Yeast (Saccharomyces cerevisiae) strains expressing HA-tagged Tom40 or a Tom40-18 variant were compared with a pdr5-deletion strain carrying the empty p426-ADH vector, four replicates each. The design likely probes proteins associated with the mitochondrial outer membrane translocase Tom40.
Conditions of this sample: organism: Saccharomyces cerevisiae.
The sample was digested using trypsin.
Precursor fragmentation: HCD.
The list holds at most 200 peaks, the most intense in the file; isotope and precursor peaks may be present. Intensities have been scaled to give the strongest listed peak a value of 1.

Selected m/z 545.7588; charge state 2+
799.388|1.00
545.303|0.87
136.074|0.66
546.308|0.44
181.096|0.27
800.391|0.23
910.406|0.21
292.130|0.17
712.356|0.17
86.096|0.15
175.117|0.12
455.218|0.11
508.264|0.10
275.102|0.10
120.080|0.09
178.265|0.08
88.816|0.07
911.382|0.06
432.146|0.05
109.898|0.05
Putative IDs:
#1 YQSGFFWR - 98%
Formula: C54H67N13O12 | Bonds covered: 4 of 7 | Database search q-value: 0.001 | Observed mass: 1089.503 Da
Annotation:
120.080  F immonium
136.074  Y immonium
175.117  y1
275.102  b2-17
292.130  b2
455.218  y7-18(2+)
508.264  y3
712.356  y5
799.388  y6
800.391  y6+i
910.406  y7-17